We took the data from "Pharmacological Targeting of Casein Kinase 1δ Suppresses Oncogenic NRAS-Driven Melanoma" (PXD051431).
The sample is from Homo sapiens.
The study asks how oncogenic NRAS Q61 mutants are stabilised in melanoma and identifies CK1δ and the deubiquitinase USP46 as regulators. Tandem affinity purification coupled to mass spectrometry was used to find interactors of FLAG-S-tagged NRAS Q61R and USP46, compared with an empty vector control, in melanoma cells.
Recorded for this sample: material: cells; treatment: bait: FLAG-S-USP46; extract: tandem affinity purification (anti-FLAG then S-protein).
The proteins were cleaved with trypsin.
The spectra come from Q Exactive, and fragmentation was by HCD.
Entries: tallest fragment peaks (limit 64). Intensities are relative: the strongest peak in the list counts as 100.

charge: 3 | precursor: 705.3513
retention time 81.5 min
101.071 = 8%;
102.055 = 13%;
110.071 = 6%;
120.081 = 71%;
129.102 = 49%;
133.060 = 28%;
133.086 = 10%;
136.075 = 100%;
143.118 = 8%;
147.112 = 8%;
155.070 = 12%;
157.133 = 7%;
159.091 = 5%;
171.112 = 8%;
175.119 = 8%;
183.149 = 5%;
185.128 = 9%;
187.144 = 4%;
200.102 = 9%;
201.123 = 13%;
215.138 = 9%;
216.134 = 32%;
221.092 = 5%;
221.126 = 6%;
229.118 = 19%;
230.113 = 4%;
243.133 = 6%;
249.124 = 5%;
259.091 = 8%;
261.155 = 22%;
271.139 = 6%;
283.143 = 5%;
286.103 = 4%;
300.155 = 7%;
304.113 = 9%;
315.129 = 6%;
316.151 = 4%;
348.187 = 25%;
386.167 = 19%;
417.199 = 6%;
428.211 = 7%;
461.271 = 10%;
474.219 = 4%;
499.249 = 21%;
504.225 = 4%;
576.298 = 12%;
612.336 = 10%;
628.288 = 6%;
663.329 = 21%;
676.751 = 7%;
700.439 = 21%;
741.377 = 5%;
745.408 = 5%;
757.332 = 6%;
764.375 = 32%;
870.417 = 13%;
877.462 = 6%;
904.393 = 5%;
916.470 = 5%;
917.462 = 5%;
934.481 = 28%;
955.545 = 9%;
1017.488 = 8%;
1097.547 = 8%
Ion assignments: {"y1": 133.06, "y2": 261.16, "y3": 348.19, "y4": 461.27, "y5": 576.30, "y6": 663.33, "y7": 764.38, "y8": 877.46, "y9": 934.48, "y10": 1097.55, "b2": 229.12, "b3": 300.16, "b4": 428.21, "b5": 499.25, "b6": 612.34, "b7": 741.38, "b8": 870.42, "b9": 1017.49, "y9-H2O": 916.47, "y9-NH3": 917.46, "a2": 201.12, "int GL-CO": 143.12, "int AI-CO": 157.13, "int GL": 171.11, "int AI": 185.13, "int LT-CO": 187.14, "int AQ": 200.10, "int LT": 215.14, "int SK": 216.13, "int YG": 221.09, "int IE": 243.13, "int EE": 259.09, "int AQA": 271.14, "int TSD-H2O": 286.10, "int TSD": 304.11, "int DAQ": 315.13, "int SDI": 316.15, "int DAQA": 386.17, "int LTSD": 417.20, "imm. Q": 101.07, "imm. E": 102.06, "imm. F": 120.08, "imm. Y": 136.08}
Peptide: IDAQAIEEFYGLTSDISKN
Estimated confidence: very strong
Close rivals: nothing close
Theoretical neutral mass: 2113.0215 Da; Precursor error: +5.0 ppm; Intensity explained: 77%; Cleavage: one end was not made by the enzyme; Order not shown by the fragments: I1-D2